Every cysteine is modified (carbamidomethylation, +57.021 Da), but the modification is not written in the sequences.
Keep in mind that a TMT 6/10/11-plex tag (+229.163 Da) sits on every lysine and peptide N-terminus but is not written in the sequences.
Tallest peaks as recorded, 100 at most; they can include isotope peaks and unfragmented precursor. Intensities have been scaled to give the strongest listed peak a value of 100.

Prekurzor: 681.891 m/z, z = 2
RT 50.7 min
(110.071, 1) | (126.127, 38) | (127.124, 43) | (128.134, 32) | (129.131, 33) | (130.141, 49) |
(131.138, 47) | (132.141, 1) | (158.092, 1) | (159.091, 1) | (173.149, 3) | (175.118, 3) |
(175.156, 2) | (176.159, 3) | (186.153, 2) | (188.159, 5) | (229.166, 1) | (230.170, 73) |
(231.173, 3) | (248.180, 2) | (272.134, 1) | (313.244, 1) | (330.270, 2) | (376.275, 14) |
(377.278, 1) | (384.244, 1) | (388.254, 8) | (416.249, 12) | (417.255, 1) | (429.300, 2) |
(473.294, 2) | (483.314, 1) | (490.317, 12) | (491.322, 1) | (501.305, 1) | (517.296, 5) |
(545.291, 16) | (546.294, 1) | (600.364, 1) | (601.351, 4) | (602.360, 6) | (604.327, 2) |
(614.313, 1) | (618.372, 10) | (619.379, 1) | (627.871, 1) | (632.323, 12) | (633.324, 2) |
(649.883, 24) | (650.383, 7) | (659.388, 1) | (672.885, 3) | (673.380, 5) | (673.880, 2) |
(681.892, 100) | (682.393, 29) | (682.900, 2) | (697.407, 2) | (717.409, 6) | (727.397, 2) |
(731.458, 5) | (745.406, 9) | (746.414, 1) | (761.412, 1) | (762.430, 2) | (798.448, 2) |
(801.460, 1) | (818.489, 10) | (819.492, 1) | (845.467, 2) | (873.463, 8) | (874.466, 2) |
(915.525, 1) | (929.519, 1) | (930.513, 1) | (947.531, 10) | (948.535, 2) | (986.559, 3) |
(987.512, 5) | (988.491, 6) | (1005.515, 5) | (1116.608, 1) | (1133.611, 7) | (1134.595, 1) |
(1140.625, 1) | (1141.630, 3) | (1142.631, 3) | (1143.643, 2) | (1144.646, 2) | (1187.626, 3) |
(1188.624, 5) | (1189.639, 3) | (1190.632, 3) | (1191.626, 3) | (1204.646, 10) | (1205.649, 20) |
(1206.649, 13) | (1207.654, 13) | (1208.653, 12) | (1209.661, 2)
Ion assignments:
376.28 → y_1
490.32 → y_2
618.37 → y_3
731.46 → y_4
818.49 → y_5
947.53 → y_6
416.25 → b_1
545.29 → b_2
632.32 → b_3
745.41 → b_4
873.46 → b_5
987.51 → b_6
473.29 → y_2-NH3
600.36 → y_3-H2O
601.35 → y_3-NH3
801.46 → y_5-NH3
929.52 → y_6-H2O
930.51 → y_6-NH3
614.31 → b_3-H2O
727.40 → b_4-H2O
388.25 → a_1
517.30 → a_2
604.33 → a_3
717.41 → a_4
845.47 → a_5
672.89 → precursor-H2O++
673.38 → precursor-NH3++
681.89 → precursor++
159.09 → Imm-W
230.17 → whole tag
126.13 → reporter ion
127.12 → reporter ion
128.13 → reporter ion
129.13 → reporter ion
130.14 → reporter ion
131.14 → reporter ion
132.14 → reporter ion isotope
231.17 → whole tag isotope
377.28 → y_1 isotope
417.26 → b_1 isotope
491.32 → y_2 isotope
546.29 → b_2 isotope
619.38 → y_3 isotope
633.32 → b_3 isotope
673.88 → precursor-NH3++ isotope
682.39 → precursor++ isotope
682.90 → precursor++ 2nd isotope
746.41 → b_4 isotope
819.49 → y_5 isotope
874.47 → b_5 isotope
948.54 → y_6 isotope
Candidate sequences:
* WESLQNK - confident
PTMs: only the fixed ones
Elemental formula: C56[13C]8H101N13[15N]2O17
Monoisotopic mass: 1361.7709 Da
Bond coverage: 6 of 6
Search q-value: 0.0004

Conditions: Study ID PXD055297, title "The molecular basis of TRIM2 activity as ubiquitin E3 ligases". Species in the dataset: Homo sapiens and Mus musculus. Recorded for this sample: method: TMT isobaric labelling, high pH reversed-phase fractionation, nanoLC-MS/MS DDA; fraction: fraction 3. Proteolysis: trypsin. For these spectra the fragmentation method was HCD.